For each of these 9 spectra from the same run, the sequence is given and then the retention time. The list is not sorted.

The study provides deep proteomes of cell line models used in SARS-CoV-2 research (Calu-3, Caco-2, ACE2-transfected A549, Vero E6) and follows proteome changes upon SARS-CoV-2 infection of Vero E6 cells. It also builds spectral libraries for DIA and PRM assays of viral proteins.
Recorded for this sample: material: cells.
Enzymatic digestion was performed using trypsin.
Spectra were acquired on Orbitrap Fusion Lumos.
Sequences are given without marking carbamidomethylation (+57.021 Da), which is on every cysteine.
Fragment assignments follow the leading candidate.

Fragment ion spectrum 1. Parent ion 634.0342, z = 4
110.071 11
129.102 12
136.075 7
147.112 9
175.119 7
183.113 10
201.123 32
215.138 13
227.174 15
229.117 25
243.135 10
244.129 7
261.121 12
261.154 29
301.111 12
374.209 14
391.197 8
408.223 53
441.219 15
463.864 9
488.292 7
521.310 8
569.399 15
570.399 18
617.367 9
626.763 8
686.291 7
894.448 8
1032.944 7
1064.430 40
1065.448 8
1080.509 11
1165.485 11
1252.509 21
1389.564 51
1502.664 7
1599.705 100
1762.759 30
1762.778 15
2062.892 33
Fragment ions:
110.07,H immonium
136.08,Y immonium
175.12,y1
201.12,a2
215.14,int LE-CO
229.12,b2
243.14,int LE
261.12,int YP
301.11,int EGN
374.21,int YPI
441.22,y3
463.86,y11+++
626.76,y10++
686.29,y11-H2O++
1064.43,y8
1165.49,y9
1252.51,y10
1389.56,y11
1502.66,y12
1599.71,y13
1762.78,y14
2062.89,y17
First choice: LDLEGNEYPIHSTPNCHDHER (prob. 0.99)
Recorded at 6.6 min

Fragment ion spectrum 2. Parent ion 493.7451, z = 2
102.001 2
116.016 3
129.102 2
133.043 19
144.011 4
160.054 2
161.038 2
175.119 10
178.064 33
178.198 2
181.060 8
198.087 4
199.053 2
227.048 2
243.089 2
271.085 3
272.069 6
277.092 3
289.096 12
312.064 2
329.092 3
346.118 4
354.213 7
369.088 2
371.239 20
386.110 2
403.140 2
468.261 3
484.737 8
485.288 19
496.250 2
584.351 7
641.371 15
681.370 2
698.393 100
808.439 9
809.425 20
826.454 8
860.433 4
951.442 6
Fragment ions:
133.04,a1
175.12,y1
271.09,b2-H2O
272.07,b2-NH3
289.10,b2
329.09,b3-NH3
346.12,b3
354.21,y3-NH3
371.24,y3
386.11,b4-NH3
403.14,b4
484.74,precursor-H2O++
584.35,y5
641.37,y6
681.37,y7-NH3
698.39,y7
809.43,y8-NH3
826.45,y8
First choice: CQGGVNPVR (prob. 0.99)
Recorded at 3.5 min

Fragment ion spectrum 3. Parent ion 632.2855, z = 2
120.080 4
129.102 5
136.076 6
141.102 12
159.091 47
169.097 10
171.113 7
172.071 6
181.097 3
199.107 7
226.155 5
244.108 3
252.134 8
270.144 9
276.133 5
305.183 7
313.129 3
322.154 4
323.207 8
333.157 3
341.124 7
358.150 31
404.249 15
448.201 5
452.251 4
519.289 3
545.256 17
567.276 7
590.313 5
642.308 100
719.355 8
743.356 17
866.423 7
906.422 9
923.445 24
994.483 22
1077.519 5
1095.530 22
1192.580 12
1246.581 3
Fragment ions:
136.08,Y immonium
159.09,W immonium
171.11,int TP-CO
172.07,b2
181.10,int TP-H2O
199.11,int TP
226.16,int PK
244.11,int GW
323.21,int PPK
341.12,b3-NH3
358.15,b3
448.20,y4
452.25,int PPKE
545.26,y5
567.28,int PPKED
642.31,y6
743.36,y7
906.42,y8
First choice: NGWYTPPKEDG (prob. 0.99)
Recorded at 7.4 min

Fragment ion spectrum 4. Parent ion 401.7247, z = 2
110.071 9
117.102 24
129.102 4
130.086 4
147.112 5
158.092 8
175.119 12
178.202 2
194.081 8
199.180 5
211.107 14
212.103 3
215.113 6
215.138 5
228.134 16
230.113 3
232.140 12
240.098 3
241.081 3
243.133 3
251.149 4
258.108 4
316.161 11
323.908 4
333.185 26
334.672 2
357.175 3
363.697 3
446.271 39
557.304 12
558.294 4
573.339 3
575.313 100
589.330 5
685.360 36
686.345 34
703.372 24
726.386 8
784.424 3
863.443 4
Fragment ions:
158.09,y1-NH3
175.12,y1
211.11,b2-NH3
215.11,y2-NH3
215.14,int LT
228.13,b2
230.11,int QE-CO
232.14,y2
240.10,int QE-H2O
243.13,int EL
258.11,int QE
316.16,y3-NH3
333.19,y3
357.18,b3
446.27,y4
557.30,y5-H2O
575.31,y5
685.36,y6-H2O
686.35,y6-NH3
703.37,y6
First choice: VQELTGR (prob. 0.99)
Recorded at 3.6 min

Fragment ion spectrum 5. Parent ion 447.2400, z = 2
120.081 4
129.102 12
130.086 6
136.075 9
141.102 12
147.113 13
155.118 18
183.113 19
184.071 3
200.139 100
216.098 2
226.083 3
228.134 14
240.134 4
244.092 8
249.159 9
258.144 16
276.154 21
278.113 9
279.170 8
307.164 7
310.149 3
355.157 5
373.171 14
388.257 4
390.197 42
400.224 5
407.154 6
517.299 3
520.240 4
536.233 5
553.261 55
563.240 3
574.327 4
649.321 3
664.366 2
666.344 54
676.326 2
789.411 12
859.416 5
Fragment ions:
129.10,y1-H2O
130.09,y1-NH3
136.08,Y immonium
147.11,y1
200.14,a2
216.10,int NE-CO
226.08,int NE-H2O
228.13,b2
244.09,int NE
258.14,y2-H2O
276.15,y2
278.11,int YN
373.17,y3-NH3
390.20,y3
407.15,int YNE
520.24,int IYNE
536.23,y4-NH3
553.26,y4
649.32,y5-NH3
666.34,y5
First choice: NIIYNEK (prob. 0.99)
Recorded at 5.2 min

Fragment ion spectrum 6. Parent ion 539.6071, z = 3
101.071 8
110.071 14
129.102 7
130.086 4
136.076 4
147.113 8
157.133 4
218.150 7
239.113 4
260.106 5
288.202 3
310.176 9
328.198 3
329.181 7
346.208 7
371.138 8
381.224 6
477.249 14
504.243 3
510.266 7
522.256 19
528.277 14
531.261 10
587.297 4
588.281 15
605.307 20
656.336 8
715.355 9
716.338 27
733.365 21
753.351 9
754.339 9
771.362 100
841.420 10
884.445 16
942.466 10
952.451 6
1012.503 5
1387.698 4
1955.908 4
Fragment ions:
101.07,Q immonium
129.10,y1-H2O
130.09,y1-NH3
147.11,y1
218.15,y2
260.11,int QM
328.20,y3-H2O
329.18,y3-NH3
346.21,y3
381.22,b3-H2O
477.25,y4
510.27,b4-H2O
528.28,b4
588.28,y5-NH3
605.31,y5
656.34,b5
716.34,y6-NH3
733.37,y6
753.35,b6-H2O
754.34,b6-NH3
771.36,b6
884.45,b7
1012.50,b8
First choice: ERLEQDLQQMQAK (prob. 0.99)
Recorded at 7.1 min

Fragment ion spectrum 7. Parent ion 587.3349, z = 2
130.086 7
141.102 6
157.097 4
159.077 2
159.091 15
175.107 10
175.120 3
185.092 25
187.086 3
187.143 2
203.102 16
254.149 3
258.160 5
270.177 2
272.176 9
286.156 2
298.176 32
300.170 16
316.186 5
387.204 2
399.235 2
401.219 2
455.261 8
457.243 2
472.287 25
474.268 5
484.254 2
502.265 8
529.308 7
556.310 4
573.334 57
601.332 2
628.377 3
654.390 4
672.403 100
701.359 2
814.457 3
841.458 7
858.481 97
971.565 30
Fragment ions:
159.09,W immonium
175.11,a2
175.12,y1
185.09,b2-H2O
203.10,b2
258.16,int WV-CO
272.18,int LW-CO
286.16,int WV
298.18,b3-H2O
300.17,int LW
316.19,b3
387.20,int WVT
401.22,int TLW
455.26,y4-NH3
472.29,y4
474.27,a4
484.25,b4-H2O
502.27,b4
556.31,y5-NH3
573.33,y5
601.33,b5
654.39,y6-H2O
672.40,y6
841.46,y7-NH3
858.48,y7
971.57,y8
First choice: TTLWVTPSIR (prob. 0.99)
Recorded at 11.6 min

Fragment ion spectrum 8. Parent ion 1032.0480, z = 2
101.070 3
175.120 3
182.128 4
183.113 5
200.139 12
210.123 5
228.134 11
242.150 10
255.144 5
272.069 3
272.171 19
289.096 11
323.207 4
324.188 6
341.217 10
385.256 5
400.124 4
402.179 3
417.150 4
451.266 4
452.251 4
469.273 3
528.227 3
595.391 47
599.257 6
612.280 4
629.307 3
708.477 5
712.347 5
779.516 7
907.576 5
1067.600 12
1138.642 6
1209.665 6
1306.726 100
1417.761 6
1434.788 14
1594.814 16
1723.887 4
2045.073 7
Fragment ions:
101.07,a1
175.12,y1
200.14,a2
210.12,b2-H2O
228.13,b2
242.15,int LQ
255.14,y2-NH3
272.17,y2
289.10,int QC
323.21,b3-H2O
324.19,b3-NH3
341.22,b3
385.26,y3
402.18,int LQC
451.27,b4-H2O
452.25,b4-NH3
469.27,b4
595.39,y5
599.26,int PAACQA
612.28,b5-NH3
629.31,b5
708.48,y6
779.52,y7
907.58,y8
1067.60,y9
1138.64,y10
1209.67,y11
1306.73,y12
1417.76,y13-NH3
1434.79,y13
1594.81,y14
First choice: QVLQCQPAACQALPLLPR (prob. 0.99)
Recorded at 12.8 min

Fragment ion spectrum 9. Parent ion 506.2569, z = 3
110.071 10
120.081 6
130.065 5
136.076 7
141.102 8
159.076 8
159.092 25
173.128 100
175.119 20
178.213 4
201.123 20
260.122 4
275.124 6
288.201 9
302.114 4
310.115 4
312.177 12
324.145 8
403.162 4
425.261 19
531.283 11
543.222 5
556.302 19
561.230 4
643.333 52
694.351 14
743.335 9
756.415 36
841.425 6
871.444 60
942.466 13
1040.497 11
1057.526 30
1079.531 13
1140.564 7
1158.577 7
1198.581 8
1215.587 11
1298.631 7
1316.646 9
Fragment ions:
110.07,H immonium
159.08,int TG
159.09,W immonium
173.13,a2
175.12,y1
201.12,b2
260.12,int TGT
302.11,int WD
312.18,y2
403.16,int TWD
425.26,y3
556.30,y4
643.33,y5
743.34,b7-H2O
756.42,y6
871.44,y7
1040.50,y8-NH3
1057.53,y8
1140.56,y9-H2O
1158.58,y9
1215.59,y10
1298.63,y11-H2O
1316.65,y11
First choice: SLTGTWDLSMLHR (prob. 0.99)
Recorded at 11.9 min